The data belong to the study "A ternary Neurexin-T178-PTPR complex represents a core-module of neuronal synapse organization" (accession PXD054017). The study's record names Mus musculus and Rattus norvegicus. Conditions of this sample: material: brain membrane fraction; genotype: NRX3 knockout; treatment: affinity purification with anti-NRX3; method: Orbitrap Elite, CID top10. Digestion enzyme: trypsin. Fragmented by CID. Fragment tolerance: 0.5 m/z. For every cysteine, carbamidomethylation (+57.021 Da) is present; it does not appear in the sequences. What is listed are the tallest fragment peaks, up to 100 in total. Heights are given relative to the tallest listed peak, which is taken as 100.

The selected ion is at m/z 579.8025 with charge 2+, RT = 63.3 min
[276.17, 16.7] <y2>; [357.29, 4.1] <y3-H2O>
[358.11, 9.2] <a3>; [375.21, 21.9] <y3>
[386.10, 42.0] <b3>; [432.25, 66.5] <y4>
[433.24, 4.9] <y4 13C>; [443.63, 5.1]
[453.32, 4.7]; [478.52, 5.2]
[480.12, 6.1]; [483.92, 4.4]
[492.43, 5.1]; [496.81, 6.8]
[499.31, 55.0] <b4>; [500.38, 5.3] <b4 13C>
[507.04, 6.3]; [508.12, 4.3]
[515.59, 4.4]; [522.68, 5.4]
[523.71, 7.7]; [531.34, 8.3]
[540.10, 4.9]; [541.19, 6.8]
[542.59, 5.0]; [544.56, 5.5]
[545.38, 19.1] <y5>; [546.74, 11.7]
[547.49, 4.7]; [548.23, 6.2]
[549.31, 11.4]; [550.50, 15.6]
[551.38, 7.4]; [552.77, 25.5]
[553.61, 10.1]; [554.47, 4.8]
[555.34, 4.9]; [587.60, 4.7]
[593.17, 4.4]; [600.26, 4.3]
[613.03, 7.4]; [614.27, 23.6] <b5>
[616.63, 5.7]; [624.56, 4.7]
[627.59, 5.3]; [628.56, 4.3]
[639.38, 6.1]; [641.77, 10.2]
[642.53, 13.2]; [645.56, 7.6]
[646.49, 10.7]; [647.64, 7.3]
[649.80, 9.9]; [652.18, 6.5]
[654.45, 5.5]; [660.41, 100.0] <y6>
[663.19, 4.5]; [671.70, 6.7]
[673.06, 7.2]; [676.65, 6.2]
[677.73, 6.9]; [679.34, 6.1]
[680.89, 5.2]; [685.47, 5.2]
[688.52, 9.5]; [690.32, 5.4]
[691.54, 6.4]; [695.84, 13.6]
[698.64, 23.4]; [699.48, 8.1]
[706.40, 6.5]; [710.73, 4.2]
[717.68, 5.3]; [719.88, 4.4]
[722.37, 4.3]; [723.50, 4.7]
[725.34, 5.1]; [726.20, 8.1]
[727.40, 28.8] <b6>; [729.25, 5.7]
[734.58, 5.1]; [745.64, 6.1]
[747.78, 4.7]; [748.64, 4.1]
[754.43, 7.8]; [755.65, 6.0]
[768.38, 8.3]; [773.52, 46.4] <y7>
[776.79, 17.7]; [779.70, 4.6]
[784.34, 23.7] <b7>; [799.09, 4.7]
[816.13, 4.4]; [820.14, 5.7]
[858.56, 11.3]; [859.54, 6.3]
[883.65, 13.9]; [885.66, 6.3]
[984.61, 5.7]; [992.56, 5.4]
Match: (fo)-EDLIDLGVTR (fairly confident)
Molecular formula: C49H83N13O19
Error: -2.0 ppm
Intensity explained: 43%
Observed mass: 1157.590 Da
Residues the ladder does not order: E1-L3, T9-R10